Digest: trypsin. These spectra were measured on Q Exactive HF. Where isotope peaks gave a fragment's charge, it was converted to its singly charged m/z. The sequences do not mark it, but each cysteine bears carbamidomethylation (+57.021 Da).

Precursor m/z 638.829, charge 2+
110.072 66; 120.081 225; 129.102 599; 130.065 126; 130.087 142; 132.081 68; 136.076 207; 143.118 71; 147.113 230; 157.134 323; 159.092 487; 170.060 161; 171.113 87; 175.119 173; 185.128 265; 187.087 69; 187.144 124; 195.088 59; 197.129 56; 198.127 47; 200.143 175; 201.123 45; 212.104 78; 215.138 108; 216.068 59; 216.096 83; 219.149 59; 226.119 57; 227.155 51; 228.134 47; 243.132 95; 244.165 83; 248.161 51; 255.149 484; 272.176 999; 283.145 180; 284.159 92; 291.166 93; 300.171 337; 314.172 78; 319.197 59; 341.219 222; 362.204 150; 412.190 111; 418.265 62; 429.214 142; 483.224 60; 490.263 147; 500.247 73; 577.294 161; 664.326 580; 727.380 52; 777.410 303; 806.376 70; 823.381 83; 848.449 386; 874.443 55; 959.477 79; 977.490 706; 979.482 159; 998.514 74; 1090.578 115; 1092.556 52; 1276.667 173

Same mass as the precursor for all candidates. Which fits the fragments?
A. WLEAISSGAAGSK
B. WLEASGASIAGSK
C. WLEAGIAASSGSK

Which one? A, WLEAISSGAAGSK. b and y ions that find a matching peak: 13 for A, 10 for B and 9 for C.

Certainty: high, 99%
Peaks accounted for: y1-H2O at 129.102, y1-NH3 at 130.087, y1 at 147.113, internal AI-CO at 157.134, imm(W) at 159.092, internal AI at 185.128, internal IS at 201.123, internal LE-CO at 215.138, internal LE at 243.132, a2 at 272.176, y3 at 291.166, b2 at 300.171, internal LEA at 314.172, y4 at 362.204, b3 at 429.214, y6 at 490.263, b4 at 500.247, y7 at 577.294, y8 at 664.326, y9 at 777.410, y10 at 848.449, y11-H2O at 959.477, y11 at 977.490, y12 at 1090.578